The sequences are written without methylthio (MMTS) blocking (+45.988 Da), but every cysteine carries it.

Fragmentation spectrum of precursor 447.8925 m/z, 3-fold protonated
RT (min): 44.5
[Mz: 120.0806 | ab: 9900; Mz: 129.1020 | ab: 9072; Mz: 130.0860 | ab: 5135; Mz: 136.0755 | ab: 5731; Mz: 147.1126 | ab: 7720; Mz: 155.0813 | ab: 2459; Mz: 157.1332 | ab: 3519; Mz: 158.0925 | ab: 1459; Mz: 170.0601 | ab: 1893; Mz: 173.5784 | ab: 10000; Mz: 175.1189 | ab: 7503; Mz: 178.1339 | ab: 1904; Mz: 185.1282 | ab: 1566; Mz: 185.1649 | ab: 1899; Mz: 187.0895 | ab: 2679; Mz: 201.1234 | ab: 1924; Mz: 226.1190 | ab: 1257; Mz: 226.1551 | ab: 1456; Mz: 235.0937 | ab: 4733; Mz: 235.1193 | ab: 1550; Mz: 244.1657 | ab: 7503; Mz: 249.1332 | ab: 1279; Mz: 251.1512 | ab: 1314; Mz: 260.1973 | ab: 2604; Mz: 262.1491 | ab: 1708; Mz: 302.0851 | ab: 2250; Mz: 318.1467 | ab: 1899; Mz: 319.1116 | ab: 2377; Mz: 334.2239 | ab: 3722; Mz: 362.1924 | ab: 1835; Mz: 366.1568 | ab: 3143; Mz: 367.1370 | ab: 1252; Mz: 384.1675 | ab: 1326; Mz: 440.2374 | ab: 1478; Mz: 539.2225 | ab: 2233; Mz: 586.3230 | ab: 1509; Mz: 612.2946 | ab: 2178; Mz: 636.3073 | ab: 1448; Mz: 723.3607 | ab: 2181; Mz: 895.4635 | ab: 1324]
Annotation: 129.1020 [y1-H2O]; 130.0860 [y1-NH3]; 147.1126 [y1]; 235.0937 [a2]; 260.1973 [y2]; 362.1924 [y6(2+)]; 586.3230 [y5]; 895.4635 [y8]
Proposed sequence: CLALATHDNPLK [90%]
Calculated monoisotopic mass: 1340.6581 Da
Share of listed intensity explained: 27%
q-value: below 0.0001
Protein match: Sarcoplasmic/endoplasmic reticulum calcium ATPase 2 (Atp2a2, O55143)
Observed mass: 1340.656 Da
Order not fixed by the main ion series: C1-L4, A5-T6, D8-P10

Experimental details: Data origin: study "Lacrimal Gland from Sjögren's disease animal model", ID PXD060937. In terms of species, the sample is from Mus musculus. The study compares the lacrimal gland proteome of a mouse model of Sjögren's disease and aqueous-deficient dry eye with wild-type control mice. Lacrimal glands from 38-week-old male NOD-derived NOR/LtJ mice and age- and sex-matched BALB/c controls were analysed by label-free quantitative proteomics. Recorded for this sample: material: lacrimal gland; strain: BALB/c; health: healthy control; time: 38 weeks of age; extract: urea lysate, S-Trap tryptic digest. Proteins were proteolysed with trypsin. The mass spectrometer used was Orbitrap Fusion ETD, with HCD as the fragmentation method.